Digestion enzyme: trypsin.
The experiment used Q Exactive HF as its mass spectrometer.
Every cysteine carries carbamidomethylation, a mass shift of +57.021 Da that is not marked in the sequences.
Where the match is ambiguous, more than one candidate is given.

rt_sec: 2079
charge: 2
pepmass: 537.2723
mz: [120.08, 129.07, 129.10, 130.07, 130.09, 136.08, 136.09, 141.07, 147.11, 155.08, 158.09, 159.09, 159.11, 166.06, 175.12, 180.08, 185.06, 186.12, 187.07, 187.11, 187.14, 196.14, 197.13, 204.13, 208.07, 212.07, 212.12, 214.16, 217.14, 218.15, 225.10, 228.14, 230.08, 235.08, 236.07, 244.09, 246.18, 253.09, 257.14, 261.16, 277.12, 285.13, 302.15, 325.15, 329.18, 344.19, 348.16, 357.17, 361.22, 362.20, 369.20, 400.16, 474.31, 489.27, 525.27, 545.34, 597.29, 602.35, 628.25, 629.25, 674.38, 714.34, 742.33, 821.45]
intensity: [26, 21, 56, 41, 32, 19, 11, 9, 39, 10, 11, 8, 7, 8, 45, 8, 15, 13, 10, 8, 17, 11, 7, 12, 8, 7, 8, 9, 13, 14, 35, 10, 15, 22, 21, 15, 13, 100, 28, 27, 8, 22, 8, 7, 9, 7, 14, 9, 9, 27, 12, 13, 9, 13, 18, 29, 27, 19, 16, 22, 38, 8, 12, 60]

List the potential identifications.
DHFEAISVR
Reliability: 99%

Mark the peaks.
120.08 → immonium F
158.09 → y1-NH3
175.12 → y1
225.10 → a2
235.08 → b2-H2O
253.09 → b2
329.18 → y6-NH3²⁺
344.19 → y3-NH3
348.16 → int(FEA)
361.22 → y3
400.16 → b3
474.31 → y4
545.34 → y5
674.38 → y6
821.45 → y7

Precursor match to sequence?
Using the theoretical m/z of 537.2724, one obtains an error of -0.1 ppm.